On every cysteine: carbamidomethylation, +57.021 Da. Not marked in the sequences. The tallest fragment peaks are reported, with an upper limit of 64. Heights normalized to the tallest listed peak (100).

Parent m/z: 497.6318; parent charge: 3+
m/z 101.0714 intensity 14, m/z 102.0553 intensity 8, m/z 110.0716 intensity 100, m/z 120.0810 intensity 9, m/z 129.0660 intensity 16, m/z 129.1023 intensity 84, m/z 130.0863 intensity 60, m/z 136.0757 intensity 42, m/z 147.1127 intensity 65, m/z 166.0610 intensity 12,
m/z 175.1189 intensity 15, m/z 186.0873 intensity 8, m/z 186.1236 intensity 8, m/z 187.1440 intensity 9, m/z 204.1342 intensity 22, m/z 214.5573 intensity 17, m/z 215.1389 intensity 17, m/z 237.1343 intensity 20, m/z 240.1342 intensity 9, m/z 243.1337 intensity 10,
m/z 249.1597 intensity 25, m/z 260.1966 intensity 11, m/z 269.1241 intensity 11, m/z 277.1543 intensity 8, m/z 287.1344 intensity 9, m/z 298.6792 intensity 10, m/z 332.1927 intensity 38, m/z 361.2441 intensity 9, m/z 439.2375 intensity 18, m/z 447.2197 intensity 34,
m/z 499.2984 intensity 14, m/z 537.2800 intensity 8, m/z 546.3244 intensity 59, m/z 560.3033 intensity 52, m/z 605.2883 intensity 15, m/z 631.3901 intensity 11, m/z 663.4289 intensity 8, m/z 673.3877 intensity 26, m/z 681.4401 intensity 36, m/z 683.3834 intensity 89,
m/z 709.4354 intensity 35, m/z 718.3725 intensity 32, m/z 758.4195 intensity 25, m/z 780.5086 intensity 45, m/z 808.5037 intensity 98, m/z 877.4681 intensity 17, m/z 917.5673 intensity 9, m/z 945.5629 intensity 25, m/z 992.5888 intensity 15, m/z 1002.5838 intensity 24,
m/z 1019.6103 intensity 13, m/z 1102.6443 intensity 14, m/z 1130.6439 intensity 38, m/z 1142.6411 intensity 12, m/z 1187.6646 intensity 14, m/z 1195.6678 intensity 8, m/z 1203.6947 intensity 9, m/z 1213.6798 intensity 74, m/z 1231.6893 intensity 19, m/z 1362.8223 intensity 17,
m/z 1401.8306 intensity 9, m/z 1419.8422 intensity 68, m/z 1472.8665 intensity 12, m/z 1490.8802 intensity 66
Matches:
* AGTLRPIVHGQTLK (0.99)
Molecular formula: C66H115N21O18
Calculated mass: 1489.8729 Da
Share of listed intensity explained: 70%
Backbone bonds with an ion: 12 of 13
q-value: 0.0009
Observed mass: 1489.874 Da
Peak assignments: 147.1127 (y1), 260.1966 (y2), 361.2441 (y3), 546.3244 (y5), 683.3834 (y6), 992.5888 (y9), 631.3901 (y11^2), 1362.8223 (y12), 1419.8422 (y13), 129.0660 (b2), 499.2984 (b5), 298.6792 (b6^2), 709.4354 (b7), 808.5037 (b8), 945.5629 (b9), 1002.5838 (b10), 1130.6439 (b11), 1231.6893 (b12), 129.1023 (y1-18), 130.0863 (y1-17), 1401.8306 (y13-18), 1213.6798 (b12-18), 101.0714 (a2), 681.4401 (a7), 780.5086 (a8), 917.5673 (a9), 1102.6443 (a11), 1203.6947 (a12), 1490.8802 (prec), 186.0873 (int(GQ)), 187.1440 (int(TL-28)), 215.1389 (int(TL)), 237.1343 (int(VH)), 269.1241 (int(GQT-18)), 287.1344 (int(GQT)), 110.0716 (immonium H)

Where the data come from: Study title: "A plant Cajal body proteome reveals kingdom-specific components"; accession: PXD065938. Source organism: Nicotiana benthamiana. Conditions of this sample: material: leaf; extract: streptavidin-enriched biotinylated proteins; treatment: biotin labelling; method: Q Exactive HF, top7; pooled peak list. Proteolysis was carried out with trypsin. Where isotope peaks gave a fragment's charge, it was converted to its singly charged m/z.